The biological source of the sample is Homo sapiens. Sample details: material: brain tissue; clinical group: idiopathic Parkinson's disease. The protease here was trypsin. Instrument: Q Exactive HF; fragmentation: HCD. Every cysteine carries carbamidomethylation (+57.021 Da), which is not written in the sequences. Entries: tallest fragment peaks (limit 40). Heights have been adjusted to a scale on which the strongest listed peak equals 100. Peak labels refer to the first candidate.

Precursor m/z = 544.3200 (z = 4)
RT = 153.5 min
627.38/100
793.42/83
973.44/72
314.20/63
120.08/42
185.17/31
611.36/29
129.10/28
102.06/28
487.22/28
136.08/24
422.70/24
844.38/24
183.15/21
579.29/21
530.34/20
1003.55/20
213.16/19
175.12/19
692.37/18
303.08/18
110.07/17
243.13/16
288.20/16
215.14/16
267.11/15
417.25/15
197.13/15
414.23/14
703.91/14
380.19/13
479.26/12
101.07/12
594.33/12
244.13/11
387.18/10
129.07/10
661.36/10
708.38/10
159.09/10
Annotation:
  175.12 y(1)
  288.20 y(2)
  417.25 y(3)
  627.38 y(5)
  314.20 y(5) 2+
  267.11 b(2)
  380.19 b(3)
  479.26 b(4)
  661.36 b(12) 2+
  1003.55 b(9)-H2O
  414.23 int(LKDG)
  101.07 imm Q
  102.06 imm E
  110.07 imm H
Peptide matches: {"HEIVQTLSLKDGLIPLEIR": "99%"}
Molecular formula: C98H168N26O29
Precursor mass error: +1.8 ppm
Share of listed intensity explained: 36%
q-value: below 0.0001
Protein match: Methanethiol oxidase (SELENBP1, Q13228)